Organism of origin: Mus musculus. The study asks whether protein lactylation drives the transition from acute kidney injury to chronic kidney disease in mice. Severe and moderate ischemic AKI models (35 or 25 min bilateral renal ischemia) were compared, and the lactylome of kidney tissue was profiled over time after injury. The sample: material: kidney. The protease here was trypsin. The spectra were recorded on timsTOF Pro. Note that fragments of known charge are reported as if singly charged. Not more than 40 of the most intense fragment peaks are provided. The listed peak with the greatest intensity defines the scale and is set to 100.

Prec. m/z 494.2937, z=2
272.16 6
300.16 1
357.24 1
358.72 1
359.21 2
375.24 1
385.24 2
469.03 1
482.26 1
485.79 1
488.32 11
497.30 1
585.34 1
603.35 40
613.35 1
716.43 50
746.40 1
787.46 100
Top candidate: SLALDLK[+72.0211]R [75%] / another sequence or form [25%]
Assigned peaks:
272.16 6 b3
300.16 1 unassigned
357.24 1 unassigned
358.72 1 y5^2
359.21 2 unassigned
375.24 1 y2
385.24 2 b4
469.03 1 unassigned
482.26 1 b5-H2O
485.79 1 precursor-NH3^2
488.32 11 y3
497.30 1 unassigned
585.34 1 y4-H2O
603.35 40 y4
613.35 1 b6
716.43 50 y5
746.40 1 unassigned
787.46 100 y6